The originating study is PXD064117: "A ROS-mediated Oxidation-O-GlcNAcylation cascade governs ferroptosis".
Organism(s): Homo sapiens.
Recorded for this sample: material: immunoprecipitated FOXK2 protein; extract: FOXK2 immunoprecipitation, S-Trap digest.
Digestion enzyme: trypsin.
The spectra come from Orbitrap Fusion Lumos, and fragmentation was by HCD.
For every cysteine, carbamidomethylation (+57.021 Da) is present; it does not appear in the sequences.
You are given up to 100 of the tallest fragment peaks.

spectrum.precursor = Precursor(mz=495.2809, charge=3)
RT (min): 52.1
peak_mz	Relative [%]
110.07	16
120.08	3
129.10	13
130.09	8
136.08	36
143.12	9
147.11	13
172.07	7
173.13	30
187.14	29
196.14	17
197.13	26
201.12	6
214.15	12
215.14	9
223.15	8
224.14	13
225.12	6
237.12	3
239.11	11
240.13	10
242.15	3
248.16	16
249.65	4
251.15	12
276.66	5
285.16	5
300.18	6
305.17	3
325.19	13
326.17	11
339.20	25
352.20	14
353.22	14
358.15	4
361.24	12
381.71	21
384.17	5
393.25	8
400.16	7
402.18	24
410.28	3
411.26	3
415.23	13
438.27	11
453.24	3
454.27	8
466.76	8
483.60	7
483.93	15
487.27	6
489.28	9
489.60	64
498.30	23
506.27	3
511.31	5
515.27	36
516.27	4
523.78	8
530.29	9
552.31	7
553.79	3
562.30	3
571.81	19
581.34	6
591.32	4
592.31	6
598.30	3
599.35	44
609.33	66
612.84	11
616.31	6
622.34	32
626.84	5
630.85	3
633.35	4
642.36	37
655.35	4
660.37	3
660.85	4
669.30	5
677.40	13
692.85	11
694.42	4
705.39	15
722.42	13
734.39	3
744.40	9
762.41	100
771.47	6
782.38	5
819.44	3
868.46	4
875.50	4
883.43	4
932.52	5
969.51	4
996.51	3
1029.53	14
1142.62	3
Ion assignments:
ion	m/z
y1 +K	147.11
y2 +T	248.16
y3 +I	361.24
y4 +H	498.30
y4^2	249.65
y5 +T	599.35
y5^2	300.18
y6 +Y	762.41
y6^2	381.71
y7 +I	875.50
y8 +G	932.52
y8^2	466.76
y9^2 +N	523.78
b2 +QL	242.15
b3 +T[Dehydrated]	325.19
b4 +L	438.27
b5 +N	552.31
b6 +G	609.33
b7 +I	722.42
b10^2 +YTH	562.30
y1-H2O	129.10
y1-NH3	130.09
y5-H2O	581.34
y6-H2O	744.40
y9-NH3	1029.53
y9-NH3^2	515.27
y10-NH3	1142.62
y10-NH3^2	571.81
y11-H2O^2	612.84
b2-H2O	224.14
b2-NH3	225.12
b6-H2O	591.32
b6-NH3	592.31
b7-NH3	705.39
b8-NH3	868.46
b9-NH3	969.51
b10-NH3^2	553.79
b12-NH3^2	660.85
a2	214.15
a4	410.28
a7	694.42
precursor-H2O^3	489.28
precursor-NH3^3	489.60
int NG	172.07
int IT-CO	187.14
int LT[Dehydrated]	197.13
int IT	215.14
int HI-CO	223.15
int TH	239.11
int HI	251.15
int LNG	285.16
int THI	352.20
int YTH-H2O	384.17
int YTH	402.18
int THIT	453.24
immonium H	110.07
immonium Y	136.08
Call: QLT[Dehydrated]LNGIYTHITK
Confidence: 70%